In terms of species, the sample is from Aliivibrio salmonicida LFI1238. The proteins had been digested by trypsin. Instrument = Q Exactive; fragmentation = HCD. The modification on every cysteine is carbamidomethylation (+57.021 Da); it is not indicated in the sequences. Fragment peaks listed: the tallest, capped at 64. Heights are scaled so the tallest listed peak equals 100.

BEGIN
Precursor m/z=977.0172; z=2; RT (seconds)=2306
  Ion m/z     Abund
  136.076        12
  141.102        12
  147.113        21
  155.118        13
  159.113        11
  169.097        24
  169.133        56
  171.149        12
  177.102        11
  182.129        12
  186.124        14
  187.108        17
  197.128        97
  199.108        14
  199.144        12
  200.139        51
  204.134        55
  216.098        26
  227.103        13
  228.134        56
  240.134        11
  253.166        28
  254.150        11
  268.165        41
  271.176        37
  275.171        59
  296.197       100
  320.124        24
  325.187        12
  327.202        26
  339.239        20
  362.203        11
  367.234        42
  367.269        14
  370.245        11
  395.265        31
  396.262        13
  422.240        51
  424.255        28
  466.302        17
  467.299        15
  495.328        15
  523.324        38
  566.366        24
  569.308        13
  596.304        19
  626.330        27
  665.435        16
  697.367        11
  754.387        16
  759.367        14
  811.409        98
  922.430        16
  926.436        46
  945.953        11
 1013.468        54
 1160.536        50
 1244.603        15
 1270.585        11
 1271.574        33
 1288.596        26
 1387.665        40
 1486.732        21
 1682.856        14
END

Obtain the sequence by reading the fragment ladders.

Neutral mass 1952.020 Da (precursor m/z 977.0172, 2+).

Here is the y series, read from the C-terminus and starting from water plus a proton (19.018):
y1 147.113: +128.095 = K
y2 204.134: +57.021 = G
y3 275.171: +71.037 = A
y4 422.240: +147.069 = F
y5 569.308: +147.068 = F
y6 626.330: +57.022 = G
y7 697.367: +71.037 = A
y8 754.387: +57.020 = G
y9 811.409: +57.022 = G
y10 926.436: +115.027 = a mass that would fit D
y11 1013.468: +87.032 = S
y12 1160.536: +147.068 = F
y13 1288.596: +128.060 = Q
y14 1387.665: +99.069 = V
y15 1486.732: +99.067 = V
y17 1682.856: +196.124 = a mass that would fit P + V
What remains between the final y ion and the whole peptide (MH+)? 270.17 = an open gap

Here is the b series, read from the N-terminus and starting from a proton (1.007):
b2 200.139: +199.132 = a mass that would fit A + K
b3 271.176: +71.037 = A
b5 467.299: +196.123 = a mass that would fit P + V
b6 566.366: +99.067 = V
b7 665.435: +99.069 = V

That gives [199.132 Da]A[196.123 Da]VVQFS[115.027 Da]GGAGFFAGK; these steps do not settle the rest.

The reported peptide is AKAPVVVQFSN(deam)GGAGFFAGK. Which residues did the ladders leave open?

199.132: AK, 199.132 by calculation
196.123: PV, 196.121 by calculation
115.027: N(deam), 115.027 by calculation
The peptide's calculated mass is 1952.016 Da.

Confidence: high, 99%
Fragment ions: int PVV 296.197, y9 811.409, int PV 197.128, y3 275.171, int PV-CO 169.133, int VQ 228.134, y2 204.134, y11 1013.468, y4 422.240, b2 200.139, y12 1160.536, y10 926.436, int APVV 367.234, int APV 268.165, y14 1387.665, int PVVVQ 523.324, b3 271.176, y13-NH3 1271.574, int PVVV 395.265, b3-H2O 253.166, y6 626.330, y13 1288.596, int VVQ 327.202, int AP 169.097, b6 566.366, y15 1486.732, y1 147.113, y2-NH3 187.108, y8 754.387, b7 665.435, b5 467.299, y17 1682.856, y2-H2O 186.124, int KAPV 396.262, y5 569.308, int AP-CO 141.102, int VV-CO 171.149, b2-H2O 182.129, int VV 199.144, b3-NH3 254.150, y7 697.367, y13-H2O 1270.585